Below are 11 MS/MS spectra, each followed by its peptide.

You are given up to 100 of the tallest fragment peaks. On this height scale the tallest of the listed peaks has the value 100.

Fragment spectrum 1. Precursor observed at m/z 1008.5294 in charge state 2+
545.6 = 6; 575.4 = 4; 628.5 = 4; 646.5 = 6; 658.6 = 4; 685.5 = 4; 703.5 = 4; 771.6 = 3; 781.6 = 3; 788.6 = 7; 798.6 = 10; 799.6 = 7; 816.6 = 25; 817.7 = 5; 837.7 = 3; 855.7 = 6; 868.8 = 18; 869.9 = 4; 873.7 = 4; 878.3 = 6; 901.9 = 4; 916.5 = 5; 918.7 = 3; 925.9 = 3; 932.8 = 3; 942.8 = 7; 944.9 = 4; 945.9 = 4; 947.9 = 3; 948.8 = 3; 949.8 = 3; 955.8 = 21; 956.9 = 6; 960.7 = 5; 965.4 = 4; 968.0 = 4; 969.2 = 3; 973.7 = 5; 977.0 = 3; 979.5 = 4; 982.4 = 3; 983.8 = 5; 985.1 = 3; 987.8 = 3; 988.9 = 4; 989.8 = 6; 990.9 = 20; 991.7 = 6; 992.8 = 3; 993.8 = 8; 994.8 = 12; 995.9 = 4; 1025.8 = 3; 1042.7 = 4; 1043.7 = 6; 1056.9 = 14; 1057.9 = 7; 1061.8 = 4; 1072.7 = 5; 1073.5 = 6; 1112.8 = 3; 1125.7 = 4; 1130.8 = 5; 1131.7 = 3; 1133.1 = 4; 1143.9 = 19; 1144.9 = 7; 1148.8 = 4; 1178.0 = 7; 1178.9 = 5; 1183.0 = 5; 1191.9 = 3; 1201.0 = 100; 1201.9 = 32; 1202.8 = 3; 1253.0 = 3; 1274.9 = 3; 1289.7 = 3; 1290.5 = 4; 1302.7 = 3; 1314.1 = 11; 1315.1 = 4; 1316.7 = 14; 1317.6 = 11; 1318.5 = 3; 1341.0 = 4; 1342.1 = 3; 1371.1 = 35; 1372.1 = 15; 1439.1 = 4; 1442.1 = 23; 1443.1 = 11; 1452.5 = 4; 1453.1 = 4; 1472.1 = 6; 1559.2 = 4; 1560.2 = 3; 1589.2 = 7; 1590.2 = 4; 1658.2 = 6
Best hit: SPNEFAGIGSTSPLLWLAR
Match probability: 99%
Alternatives: -
Modified residues: none
Monoisotopic mass: 2015.0476 Da
Precursor neutral mass: 2015.044 Da
Interpreted peaks: 545.6 = y4, 628.5 = b6-H2O, 646.5 = b6, 658.6 = y5, 685.5 = b7-H2O, 703.5 = b7, 788.6 = a8, 798.6 = b8-H2O, 816.6 = b8, 817.7 = b8 isotope, 855.7 = b9-H2O, 868.8 = y7, 869.9 = y7 isotope, 873.7 = b9, 955.8 = y8, 956.9 = y8 isotope, 960.7 = b10, 1043.7 = b11-H2O, 1056.9 = y9, 1057.9 = y9 isotope, 1061.8 = b11, 1130.8 = b12-H2O, 1143.9 = y10, 1144.9 = y10 isotope, 1148.8 = b12, 1183.0 = y11-H2O, 1201.0 = y11, 1201.9 = y11 isotope, 1314.1 = y12, 1315.1 = y12 isotope, 1371.1 = y13, 1372.1 = y13 isotope, 1442.1 = y14, 1443.1 = y14 isotope, 1472.1 = b15, 1589.2 = y15, 1590.2 = y15 isotope, 1658.2 = b16

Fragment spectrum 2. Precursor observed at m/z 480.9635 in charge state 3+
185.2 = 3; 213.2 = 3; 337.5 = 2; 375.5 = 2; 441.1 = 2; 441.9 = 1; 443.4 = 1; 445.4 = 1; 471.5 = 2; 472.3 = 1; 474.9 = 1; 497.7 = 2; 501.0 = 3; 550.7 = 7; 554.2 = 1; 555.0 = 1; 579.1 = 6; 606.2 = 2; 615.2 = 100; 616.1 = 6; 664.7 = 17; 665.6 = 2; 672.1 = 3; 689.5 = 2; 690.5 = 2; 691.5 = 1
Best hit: IVEVVSLAGALGGKK
Match probability: 90%
Alternatives: -
Modified residues: none
Monoisotopic mass: 1439.8712 Da
Precursor neutral mass: 1439.869 Da
Interpreted peaks: 185.2 = a2, 213.2 = b2, 501.0 = y11^2, 550.7 = y12^2, 615.2 = y13^2, 664.7 = y14^2

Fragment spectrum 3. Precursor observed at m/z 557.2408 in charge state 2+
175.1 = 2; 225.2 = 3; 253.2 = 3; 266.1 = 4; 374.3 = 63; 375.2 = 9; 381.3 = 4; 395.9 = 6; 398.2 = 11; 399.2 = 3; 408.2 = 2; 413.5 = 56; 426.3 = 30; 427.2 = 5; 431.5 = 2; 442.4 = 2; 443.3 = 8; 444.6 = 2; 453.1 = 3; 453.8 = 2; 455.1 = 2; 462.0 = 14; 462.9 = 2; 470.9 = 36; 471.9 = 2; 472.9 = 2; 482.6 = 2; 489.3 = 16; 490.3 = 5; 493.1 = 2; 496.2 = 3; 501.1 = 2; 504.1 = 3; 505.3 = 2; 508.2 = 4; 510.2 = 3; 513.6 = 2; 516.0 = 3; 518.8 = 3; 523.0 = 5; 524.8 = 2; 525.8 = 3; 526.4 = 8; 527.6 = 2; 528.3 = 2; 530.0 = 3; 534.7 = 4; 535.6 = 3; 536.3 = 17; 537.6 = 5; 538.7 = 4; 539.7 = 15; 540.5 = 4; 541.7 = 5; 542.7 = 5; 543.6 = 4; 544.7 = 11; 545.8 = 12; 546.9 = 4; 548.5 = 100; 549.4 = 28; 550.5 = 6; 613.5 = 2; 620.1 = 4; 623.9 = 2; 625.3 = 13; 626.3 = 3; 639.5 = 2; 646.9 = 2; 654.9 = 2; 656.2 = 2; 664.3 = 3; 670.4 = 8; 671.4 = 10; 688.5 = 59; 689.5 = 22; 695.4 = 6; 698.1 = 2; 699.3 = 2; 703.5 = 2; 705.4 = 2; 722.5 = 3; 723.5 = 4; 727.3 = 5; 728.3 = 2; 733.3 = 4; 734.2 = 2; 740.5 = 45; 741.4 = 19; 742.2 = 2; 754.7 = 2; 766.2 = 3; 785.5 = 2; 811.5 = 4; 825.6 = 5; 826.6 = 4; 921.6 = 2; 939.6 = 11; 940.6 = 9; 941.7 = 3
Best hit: [+42.0106]-MDHQADAQR
Match probability: 99%
Alternatives: -
Modified residues: acetylation on the N-terminus
Monoisotopic mass: 1112.4669 Da
Precursor neutral mass: 1112.467 Da
Interpreted peaks: 374.3 = y3, 375.2 = y3 isotope, 398.2 = a3, 413.5 = y7^2, 426.3 = b3, 427.2 = b3 isotope, 462.0 = y8-H2O^2 or b8-NH3^2, 470.9 = y8^2, 489.3 = y4, 490.3 = y4 isotope, 536.3 = b4-H2O, 548.5 = parent-H2O^2, 625.3 = b5, 626.3 = b5 isotope, 670.4 = y6-H2O, 671.4 = y6-NH3, 688.5 = y6, 689.5 = y6 isotope, 740.5 = b6, 741.4 = b6 isotope, 811.5 = b7, 825.6 = y7, 939.6 = b8, 940.6 = y8, 941.7 = y8 isotope

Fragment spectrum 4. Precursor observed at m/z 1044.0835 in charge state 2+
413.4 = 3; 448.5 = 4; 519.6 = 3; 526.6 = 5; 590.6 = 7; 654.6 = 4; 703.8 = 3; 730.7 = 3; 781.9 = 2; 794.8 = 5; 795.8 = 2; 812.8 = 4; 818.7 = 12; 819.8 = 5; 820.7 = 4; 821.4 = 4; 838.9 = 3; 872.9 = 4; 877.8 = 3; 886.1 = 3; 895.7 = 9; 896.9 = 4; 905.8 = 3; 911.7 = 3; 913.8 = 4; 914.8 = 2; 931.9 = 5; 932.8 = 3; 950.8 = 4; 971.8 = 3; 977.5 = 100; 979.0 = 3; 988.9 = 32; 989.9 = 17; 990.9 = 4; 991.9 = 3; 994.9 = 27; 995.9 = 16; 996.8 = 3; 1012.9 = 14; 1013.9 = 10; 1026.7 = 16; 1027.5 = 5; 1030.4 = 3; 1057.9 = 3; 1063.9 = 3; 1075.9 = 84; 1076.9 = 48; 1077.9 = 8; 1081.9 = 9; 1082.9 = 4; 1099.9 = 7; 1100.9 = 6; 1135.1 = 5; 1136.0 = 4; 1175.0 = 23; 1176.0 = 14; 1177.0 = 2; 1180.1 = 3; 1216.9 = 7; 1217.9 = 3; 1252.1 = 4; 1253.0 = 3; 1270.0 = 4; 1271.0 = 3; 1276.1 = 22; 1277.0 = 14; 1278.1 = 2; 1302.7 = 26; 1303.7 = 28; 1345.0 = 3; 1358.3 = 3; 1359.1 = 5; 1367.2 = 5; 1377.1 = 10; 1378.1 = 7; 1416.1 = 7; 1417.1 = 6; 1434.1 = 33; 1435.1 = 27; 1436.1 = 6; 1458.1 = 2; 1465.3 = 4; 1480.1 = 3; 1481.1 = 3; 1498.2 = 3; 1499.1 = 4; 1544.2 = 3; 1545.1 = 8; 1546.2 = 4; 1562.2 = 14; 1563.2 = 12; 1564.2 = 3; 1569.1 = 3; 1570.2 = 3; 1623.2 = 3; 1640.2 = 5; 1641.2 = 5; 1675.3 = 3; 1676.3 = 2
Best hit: GIELLQGTTVSGLDIAASTLK
Match probability: 99%
Alternatives: -
Modified residues: none
Monoisotopic mass: 2086.1522 Da
Precursor neutral mass: 2086.152 Da
Interpreted peaks: 519.6 = y5, 526.6 = b5, 590.6 = y6, 654.6 = b6, 703.8 = y7, 794.8 = b8-H2O, 812.8 = b8, 818.7 = y8, 819.8 = y8 isotope, 895.7 = b9-H2O, 931.9 = y9, 932.8 = y9 isotope, 988.9 = y10, 989.9 = y10 isotope, 994.9 = b10-H2O, 1012.9 = b10, 1013.9 = b10 isotope, 1057.9 = y11-H2O, 1075.9 = y11, 1076.9 = y11 isotope, 1081.9 = b11-H2O, 1099.9 = b11, 1100.9 = b11 isotope, 1175.0 = y12, 1176.0 = y12 isotope, 1252.1 = b13-H2O, 1270.0 = b13, 1271.0 = b13 isotope, 1276.1 = y13, 1277.0 = y13 isotope, 1359.1 = y14-H2O, 1377.1 = y14, 1378.1 = y14 isotope, 1416.1 = y15-H2O, 1434.1 = y15, 1435.1 = y15 isotope, 1480.1 = b15-H2O, 1481.1 = b15-NH3, 1498.2 = b15, 1499.1 = b15 isotope, 1544.2 = y16-H2O, 1545.1 = y16-NH3, 1546.2 = y16-NH3 isotope, 1562.2 = y16, 1563.2 = y16 isotope, 1569.1 = b16, 1570.2 = b16 isotope, 1623.2 = b17-NH3, 1640.2 = b17, 1641.2 = b17 isotope, 1675.3 = y17, 1676.3 = y17 isotope

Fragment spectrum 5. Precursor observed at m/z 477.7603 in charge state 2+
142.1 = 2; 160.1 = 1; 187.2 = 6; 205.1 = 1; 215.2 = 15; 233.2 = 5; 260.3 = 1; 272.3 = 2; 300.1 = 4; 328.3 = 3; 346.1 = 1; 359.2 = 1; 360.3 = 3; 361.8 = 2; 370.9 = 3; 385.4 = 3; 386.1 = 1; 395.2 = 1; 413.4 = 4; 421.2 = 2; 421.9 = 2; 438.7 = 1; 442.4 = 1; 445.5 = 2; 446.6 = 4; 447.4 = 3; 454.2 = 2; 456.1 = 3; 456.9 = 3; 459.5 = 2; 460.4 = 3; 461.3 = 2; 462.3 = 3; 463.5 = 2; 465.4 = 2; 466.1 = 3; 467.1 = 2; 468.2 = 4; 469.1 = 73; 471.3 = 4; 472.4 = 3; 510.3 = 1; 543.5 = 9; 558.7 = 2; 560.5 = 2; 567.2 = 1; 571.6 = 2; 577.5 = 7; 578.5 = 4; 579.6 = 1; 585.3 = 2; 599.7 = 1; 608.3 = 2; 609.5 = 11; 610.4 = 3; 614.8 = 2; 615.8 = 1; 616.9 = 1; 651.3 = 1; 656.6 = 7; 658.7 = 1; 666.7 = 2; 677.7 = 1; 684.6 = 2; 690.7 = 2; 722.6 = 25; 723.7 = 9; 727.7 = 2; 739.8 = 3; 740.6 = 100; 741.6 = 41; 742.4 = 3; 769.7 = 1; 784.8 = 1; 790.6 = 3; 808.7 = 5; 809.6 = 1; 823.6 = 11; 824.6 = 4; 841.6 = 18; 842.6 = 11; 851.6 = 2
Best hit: ITYMWIK
Match probability: 98%
Alternatives: -
Modified residues: none
Monoisotopic mass: 953.5045 Da
Precursor neutral mass: 953.506 Da
Interpreted peaks: 187.2 = a2, 215.2 = b2, 360.3 = b3-H2O, 370.9 = y5^2, 446.6 = y3, 469.1 = parent-H2O^2, 577.5 = y4, 740.6 = y5, 741.6 = y5 isotope, 790.6 = b6-H2O, 808.7 = b6, 809.6 = b6 isotope, 823.6 = y6-H2O, 841.6 = y6, 842.6 = y6 isotope

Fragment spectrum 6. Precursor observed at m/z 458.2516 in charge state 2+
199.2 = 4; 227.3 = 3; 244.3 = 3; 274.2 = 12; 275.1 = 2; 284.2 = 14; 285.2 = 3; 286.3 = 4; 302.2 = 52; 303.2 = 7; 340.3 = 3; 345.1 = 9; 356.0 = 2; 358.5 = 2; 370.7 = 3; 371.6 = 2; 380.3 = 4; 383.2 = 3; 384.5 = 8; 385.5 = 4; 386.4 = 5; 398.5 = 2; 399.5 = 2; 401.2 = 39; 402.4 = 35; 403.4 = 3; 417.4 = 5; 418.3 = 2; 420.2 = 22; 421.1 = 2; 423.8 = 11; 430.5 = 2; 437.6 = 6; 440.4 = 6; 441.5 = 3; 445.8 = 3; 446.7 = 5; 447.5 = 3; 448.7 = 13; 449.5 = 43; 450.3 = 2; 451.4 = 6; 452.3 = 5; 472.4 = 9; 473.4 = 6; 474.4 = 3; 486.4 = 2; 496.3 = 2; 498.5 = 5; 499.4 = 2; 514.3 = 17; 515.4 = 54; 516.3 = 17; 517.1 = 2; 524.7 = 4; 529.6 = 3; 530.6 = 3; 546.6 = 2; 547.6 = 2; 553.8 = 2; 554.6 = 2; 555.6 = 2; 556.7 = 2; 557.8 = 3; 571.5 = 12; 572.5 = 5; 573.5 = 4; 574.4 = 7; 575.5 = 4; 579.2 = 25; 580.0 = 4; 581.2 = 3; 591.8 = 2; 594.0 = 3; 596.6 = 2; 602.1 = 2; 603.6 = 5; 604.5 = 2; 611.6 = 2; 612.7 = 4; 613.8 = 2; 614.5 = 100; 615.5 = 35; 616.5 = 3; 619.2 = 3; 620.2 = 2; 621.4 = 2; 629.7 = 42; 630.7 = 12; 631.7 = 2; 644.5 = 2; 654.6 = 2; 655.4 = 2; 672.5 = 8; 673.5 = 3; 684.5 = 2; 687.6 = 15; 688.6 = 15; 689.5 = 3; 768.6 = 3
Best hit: DWVLGTPK
Match probability: 99%
Alternatives: -
Modified residues: none
Monoisotopic mass: 914.4862 Da
Precursor neutral mass: 914.489 Da
Interpreted peaks: 244.3 = y2, 274.2 = a2, 284.2 = b2-H2O, 302.2 = b2, 383.2 = b3-H2O, 401.2 = b3, 402.4 = y4, 403.4 = y4 isotope, 449.5 = parent-H2O^2, 514.3 = b4, 515.4 = y5, 516.3 = y5 isotope, 571.5 = b5, 572.5 = b5 isotope, 614.5 = y6, 615.5 = y6 isotope, 672.5 = b6, 673.5 = b6 isotope

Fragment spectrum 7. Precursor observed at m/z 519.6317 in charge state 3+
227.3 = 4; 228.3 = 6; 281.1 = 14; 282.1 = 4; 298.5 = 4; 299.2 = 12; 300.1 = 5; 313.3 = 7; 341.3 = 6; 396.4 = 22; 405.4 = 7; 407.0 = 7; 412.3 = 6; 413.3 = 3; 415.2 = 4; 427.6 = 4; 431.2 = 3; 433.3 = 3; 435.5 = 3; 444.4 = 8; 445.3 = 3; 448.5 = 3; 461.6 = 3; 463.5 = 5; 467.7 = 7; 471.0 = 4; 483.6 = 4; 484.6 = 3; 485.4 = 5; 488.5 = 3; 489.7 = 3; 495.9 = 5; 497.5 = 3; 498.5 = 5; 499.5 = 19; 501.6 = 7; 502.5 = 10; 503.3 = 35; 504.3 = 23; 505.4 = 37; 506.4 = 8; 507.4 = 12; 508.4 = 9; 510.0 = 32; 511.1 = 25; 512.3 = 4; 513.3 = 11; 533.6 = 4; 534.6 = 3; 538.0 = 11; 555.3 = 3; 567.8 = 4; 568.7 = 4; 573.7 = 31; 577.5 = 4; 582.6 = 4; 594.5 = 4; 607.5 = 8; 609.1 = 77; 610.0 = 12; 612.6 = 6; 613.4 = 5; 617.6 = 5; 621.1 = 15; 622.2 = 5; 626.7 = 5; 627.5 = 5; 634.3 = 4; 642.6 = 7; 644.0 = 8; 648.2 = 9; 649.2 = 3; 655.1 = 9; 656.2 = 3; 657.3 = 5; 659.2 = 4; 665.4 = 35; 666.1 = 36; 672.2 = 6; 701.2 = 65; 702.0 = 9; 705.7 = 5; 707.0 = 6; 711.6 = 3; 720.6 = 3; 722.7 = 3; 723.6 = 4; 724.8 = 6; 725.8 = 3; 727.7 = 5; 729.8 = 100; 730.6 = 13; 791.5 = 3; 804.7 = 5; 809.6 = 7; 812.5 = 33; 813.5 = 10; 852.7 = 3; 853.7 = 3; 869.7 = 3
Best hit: VGALAAAEAVAGKPGFK
Match probability: 98%
Alternatives: -
Modified residues: none
Monoisotopic mass: 1555.8722 Da
Precursor neutral mass: 1555.873 Da
Interpreted peaks: 412.3 = b5, 502.5 = y10^2, 538.0 = y11^2, 573.7 = y12^2, 609.1 = y13^2, 665.4 = y14^2, 701.2 = y15^2, 729.8 = y16^2

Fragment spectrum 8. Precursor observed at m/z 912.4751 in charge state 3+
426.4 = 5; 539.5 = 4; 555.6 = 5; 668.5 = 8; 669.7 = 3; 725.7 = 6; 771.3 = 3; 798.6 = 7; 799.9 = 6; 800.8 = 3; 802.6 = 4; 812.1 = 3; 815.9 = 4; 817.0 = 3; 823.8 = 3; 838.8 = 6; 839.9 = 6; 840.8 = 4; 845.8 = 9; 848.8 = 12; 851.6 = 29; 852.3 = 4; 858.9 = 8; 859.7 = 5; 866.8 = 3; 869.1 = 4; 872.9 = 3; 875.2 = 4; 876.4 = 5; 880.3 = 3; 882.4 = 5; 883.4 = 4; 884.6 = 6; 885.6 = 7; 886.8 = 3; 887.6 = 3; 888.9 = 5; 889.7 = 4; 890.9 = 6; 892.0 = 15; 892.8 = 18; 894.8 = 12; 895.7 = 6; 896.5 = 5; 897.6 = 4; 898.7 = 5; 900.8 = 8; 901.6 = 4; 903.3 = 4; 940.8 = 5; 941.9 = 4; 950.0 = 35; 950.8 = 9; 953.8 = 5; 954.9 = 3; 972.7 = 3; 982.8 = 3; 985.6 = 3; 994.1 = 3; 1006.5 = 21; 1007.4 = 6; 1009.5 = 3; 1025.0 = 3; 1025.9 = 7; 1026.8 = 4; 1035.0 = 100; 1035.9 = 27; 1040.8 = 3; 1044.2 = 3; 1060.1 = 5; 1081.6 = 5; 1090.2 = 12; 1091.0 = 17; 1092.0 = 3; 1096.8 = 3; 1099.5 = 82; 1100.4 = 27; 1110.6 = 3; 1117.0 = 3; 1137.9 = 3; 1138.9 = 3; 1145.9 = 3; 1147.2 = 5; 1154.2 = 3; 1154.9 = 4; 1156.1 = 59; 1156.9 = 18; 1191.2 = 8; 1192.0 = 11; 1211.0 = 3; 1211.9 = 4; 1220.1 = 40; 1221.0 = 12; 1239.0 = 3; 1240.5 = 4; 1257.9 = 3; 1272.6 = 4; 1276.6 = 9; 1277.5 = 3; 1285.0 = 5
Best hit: LALGAIEGIDSPLDILNDLSTDHTNK
Match probability: 90%
Alternatives: -
Modified residues: none
Monoisotopic mass: 2734.4025 Da
Precursor neutral mass: 2734.403 Da
Interpreted peaks: 426.4 = b5, 668.5 = b7, 669.7 = b7 isotope, 848.8 = y15^2, 892.0 = y16^2, 950.0 = y17^2, 1035.0 = y19^2, 1090.2 = y20-H2O^2, 1099.5 = y20^2, 1191.2 = y22^2, 1276.6 = y24^2

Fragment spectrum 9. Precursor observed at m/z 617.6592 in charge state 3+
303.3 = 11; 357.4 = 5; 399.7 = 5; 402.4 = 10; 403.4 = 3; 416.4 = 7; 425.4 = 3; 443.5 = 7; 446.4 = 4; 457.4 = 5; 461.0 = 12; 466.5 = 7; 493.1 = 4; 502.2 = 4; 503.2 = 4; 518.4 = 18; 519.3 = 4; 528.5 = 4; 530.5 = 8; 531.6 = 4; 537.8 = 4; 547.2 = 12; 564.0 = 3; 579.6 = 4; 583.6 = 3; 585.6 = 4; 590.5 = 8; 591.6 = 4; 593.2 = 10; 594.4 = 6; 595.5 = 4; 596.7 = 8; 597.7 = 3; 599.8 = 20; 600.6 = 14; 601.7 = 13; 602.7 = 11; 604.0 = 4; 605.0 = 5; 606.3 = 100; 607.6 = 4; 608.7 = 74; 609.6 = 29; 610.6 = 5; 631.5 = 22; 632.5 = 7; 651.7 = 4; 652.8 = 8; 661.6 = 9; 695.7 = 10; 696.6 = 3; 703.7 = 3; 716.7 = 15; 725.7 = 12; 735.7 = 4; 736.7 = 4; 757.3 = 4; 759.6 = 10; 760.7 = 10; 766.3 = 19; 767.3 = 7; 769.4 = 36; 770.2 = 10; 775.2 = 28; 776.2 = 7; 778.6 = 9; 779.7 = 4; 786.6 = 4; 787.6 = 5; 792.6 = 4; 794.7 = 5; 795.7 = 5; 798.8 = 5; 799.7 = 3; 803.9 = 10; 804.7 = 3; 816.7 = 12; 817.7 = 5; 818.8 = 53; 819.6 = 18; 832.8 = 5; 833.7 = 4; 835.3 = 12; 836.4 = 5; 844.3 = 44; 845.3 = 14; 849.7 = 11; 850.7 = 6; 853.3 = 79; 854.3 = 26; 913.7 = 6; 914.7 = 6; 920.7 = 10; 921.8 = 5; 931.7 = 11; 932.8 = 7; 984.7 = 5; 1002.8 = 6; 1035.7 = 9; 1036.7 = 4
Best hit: KSQVFSTAADGQTQVGVK
Match probability: 99%
Alternatives: -
Modified residues: none
Monoisotopic mass: 1849.9534 Da
Precursor neutral mass: 1849.956 Da
Interpreted peaks: 303.3 = y3, 402.4 = y4, 403.4 = y4 isotope, 443.5 = b4, 461.0 = b9^2, 518.4 = b10^2, 530.5 = y5, 531.6 = y5 isotope, 547.2 = b11^2, 590.5 = b5, 591.6 = b5 isotope, 631.5 = y6 or y13^2, 661.6 = b13^2, 716.7 = b14-H2O^2, 725.7 = b14^2, 759.6 = y7, 775.2 = b15^2, 778.6 = b7, 779.7 = b7 isotope, 803.9 = b16^2, 816.7 = y8, 817.7 = y8 isotope, 818.8 = y16^2, 844.3 = b17-H2O^2, 849.7 = b8, 850.7 = b8 isotope, 853.3 = b17^2, 920.7 = b9, 921.8 = b9 isotope, 931.7 = y9, 932.8 = y9 isotope, 1035.7 = b10, 1036.7 = b10 isotope

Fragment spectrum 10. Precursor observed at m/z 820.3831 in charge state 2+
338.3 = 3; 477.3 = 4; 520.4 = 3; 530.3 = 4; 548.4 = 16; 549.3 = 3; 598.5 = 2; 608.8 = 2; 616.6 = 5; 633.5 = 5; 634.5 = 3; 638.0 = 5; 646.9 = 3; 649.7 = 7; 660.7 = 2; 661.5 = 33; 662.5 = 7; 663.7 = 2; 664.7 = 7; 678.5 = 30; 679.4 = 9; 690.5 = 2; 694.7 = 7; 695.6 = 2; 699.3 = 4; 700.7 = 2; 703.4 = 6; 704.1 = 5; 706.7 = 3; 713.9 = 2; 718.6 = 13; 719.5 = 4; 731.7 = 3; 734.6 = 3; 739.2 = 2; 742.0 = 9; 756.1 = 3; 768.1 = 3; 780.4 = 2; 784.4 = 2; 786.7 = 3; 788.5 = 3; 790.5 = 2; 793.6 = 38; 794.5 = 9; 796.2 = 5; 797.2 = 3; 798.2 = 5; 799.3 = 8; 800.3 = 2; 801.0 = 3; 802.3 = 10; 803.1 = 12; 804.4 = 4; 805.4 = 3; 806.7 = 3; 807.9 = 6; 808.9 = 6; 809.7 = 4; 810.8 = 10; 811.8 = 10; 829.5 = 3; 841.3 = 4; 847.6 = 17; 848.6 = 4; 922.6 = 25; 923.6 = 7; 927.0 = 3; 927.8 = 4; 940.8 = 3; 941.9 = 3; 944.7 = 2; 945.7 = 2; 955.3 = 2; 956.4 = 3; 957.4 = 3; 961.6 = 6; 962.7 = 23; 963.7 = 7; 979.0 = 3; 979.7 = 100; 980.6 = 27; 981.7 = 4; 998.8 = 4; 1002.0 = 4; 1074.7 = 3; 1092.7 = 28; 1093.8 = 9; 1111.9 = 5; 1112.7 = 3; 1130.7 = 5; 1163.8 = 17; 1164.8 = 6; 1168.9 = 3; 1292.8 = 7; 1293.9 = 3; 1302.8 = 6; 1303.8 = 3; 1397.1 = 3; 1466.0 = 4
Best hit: AYIEALGEDPDQYR
Match probability: 99%
Alternatives: -
Modified residues: none
Monoisotopic mass: 1638.7526 Da
Precursor neutral mass: 1638.752 Da
Interpreted peaks: 338.3 = y2, 520.4 = a5, 548.4 = b5, 549.3 = b5 isotope, 633.5 = a6, 661.5 = b6, 662.5 = b6 isotope, 678.5 = y5, 679.4 = y5 isotope, 718.6 = b7, 719.5 = b7 isotope, 793.6 = y6, 794.5 = y6 isotope, 811.8 = parent-H2O^2, 847.6 = b8, 848.6 = b8 isotope, 922.6 = y7, 923.6 = y7 isotope, 944.7 = b9-H2O, 961.6 = y8-H2O, 962.7 = b9, 963.7 = b9 isotope, 979.7 = y8, 980.6 = y8 isotope, 1074.7 = y9-H2O, 1092.7 = y9, 1093.8 = y9 isotope, 1163.8 = y10, 1164.8 = y10 isotope, 1292.8 = y11, 1293.9 = y11 isotope, 1302.8 = b12, 1303.8 = b12 isotope, 1466.0 = b13

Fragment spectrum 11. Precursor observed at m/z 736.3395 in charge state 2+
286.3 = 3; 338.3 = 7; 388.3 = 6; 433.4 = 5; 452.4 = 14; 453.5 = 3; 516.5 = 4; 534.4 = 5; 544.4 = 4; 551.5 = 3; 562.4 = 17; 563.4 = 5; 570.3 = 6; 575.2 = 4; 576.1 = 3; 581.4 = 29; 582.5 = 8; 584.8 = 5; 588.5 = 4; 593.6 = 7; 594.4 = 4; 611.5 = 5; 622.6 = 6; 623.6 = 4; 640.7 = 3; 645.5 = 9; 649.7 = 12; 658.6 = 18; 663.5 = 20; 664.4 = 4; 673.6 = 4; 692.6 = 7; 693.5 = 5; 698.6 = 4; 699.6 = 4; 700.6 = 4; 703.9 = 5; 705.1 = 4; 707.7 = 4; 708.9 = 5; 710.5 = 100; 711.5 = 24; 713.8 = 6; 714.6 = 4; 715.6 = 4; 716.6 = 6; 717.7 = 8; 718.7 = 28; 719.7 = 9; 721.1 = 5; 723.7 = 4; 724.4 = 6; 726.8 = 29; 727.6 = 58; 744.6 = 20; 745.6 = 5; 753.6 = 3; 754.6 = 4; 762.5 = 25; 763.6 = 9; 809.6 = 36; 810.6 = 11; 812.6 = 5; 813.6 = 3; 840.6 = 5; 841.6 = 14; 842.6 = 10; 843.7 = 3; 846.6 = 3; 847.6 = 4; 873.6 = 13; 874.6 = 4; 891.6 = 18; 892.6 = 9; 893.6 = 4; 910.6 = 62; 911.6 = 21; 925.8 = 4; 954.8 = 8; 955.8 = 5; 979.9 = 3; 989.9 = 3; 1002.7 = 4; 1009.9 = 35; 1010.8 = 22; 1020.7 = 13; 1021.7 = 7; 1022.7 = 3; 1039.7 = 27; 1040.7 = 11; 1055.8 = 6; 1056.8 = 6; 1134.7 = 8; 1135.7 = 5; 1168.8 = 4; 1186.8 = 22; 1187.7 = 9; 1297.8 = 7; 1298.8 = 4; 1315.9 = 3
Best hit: GVEFETVEENYR
Match probability: 99%
Alternatives: -
Modified residues: none
Monoisotopic mass: 1470.6627 Da
Precursor neutral mass: 1470.664 Da
Interpreted peaks: 286.3 = b3, 338.3 = y2, 433.4 = b4, 452.4 = y3, 453.5 = y3 isotope, 534.4 = a5, 544.4 = b5-H2O, 562.4 = b5, 581.4 = y4, 582.5 = y4 isotope, 645.5 = b6-H2O, 658.6 = y10^2, 663.5 = b6, 664.4 = b6 isotope, 692.6 = y5-H2O, 710.5 = y5, 711.5 = y5 isotope, 727.6 = parent-H2O^2, 744.6 = b7-H2O, 745.6 = b7-H2O isotope, 762.5 = b7, 763.6 = b7 isotope, 809.6 = y6, 810.6 = y6 isotope, 873.6 = b8-H2O, 874.6 = b8-H2O isotope, 891.6 = b8, 910.6 = y7, 911.6 = y7 isotope, 1020.7 = b9, 1039.7 = y8, 1040.7 = y8 isotope, 1134.7 = b10, 1135.7 = b10 isotope, 1186.8 = y9, 1187.7 = y9 isotope

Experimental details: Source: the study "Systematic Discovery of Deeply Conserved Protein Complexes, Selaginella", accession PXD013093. Species of origin: Selaginella moellendorffii. The protein sample was treated with trypsin for digestion. The peptides were measured on Orbitrap Fusion Lumos. Fragments were measured at unit resolution, so match them within 0.5 m/z.